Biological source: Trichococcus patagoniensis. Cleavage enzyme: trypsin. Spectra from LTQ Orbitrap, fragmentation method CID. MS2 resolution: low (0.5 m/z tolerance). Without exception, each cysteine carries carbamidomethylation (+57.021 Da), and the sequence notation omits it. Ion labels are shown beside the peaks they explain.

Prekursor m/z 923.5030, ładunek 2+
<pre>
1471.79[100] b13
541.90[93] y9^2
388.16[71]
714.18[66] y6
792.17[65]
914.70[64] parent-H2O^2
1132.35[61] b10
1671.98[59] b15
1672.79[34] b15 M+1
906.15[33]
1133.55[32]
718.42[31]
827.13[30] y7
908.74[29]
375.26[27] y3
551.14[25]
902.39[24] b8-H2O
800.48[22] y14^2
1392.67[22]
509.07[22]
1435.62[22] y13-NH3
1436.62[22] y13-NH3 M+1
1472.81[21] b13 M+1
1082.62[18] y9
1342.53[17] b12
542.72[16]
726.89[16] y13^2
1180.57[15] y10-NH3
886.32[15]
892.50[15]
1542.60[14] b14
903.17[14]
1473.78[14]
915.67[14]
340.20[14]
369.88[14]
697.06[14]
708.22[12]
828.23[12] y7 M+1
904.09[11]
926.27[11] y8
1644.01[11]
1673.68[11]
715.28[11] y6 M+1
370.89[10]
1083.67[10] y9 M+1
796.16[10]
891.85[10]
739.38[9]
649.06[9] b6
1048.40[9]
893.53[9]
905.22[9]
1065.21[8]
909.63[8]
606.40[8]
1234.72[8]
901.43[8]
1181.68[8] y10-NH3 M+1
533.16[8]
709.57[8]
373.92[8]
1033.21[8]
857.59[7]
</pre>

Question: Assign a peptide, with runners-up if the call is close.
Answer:
1. VFFPSADRVLPIEAER: 99%